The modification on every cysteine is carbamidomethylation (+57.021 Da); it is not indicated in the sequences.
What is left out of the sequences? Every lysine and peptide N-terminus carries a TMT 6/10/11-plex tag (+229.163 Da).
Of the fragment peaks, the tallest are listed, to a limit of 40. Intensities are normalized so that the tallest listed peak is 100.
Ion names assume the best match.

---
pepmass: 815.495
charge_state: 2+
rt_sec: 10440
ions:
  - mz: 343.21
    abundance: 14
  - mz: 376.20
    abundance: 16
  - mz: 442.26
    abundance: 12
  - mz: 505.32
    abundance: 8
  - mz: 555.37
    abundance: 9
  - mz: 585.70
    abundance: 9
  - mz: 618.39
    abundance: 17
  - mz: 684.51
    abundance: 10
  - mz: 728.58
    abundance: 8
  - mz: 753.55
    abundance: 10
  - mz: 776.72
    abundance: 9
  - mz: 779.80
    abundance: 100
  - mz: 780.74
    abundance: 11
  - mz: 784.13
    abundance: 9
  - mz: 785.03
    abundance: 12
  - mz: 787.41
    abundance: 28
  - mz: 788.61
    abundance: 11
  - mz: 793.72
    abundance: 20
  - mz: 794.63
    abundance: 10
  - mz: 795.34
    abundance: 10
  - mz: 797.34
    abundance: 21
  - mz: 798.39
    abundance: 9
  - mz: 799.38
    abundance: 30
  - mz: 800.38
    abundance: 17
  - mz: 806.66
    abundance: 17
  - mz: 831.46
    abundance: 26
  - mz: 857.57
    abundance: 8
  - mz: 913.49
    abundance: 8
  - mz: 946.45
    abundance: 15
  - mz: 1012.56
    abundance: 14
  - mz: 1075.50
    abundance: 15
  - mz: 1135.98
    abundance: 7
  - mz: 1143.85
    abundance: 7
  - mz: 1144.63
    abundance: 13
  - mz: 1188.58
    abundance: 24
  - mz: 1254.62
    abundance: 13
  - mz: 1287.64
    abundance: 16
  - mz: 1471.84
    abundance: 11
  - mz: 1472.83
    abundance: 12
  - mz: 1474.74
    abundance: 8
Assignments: y1 (376.20) | y2 (505.32) | y3 (618.39) | y5 (831.46) | y6 (946.45) | y7 (1075.50) | y8 (1188.58) | y9 (1287.64) | b1 (343.21) | b2 (442.26) | b3 (555.37) | b4 (684.51) | b5 (799.38) | b6 (913.49) | b7 (1012.56) | b9 (1254.62) | parent-H2O++ (806.66) | b5 isotope (800.38)
Proposed peptide: LVLEDNVLEK 99%
Modified residues: only the fixed ones; Elemental formula: C68[13C]8H130N14[15N]2O22; Calculated mass: 1628.9755 Da; Cleavages seen: 9 of 9; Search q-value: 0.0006; From protein: E3 ubiquitin-protein ligase listerin (Ltn1, Q6A009); Residues: 1015-1024; Protein's organism: Mus musculus; Measured neutral mass: 1628.975 Da; Order not fixed by the main ion series: none

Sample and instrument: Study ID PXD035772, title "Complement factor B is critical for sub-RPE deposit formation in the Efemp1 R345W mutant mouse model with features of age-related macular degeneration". The sample derives from Mus musculus. The digestion used trypsin. Spectra from Orbitrap Fusion Lumos, fragmentation method CID. MS2 resolution: low (0.5 m/z tolerance).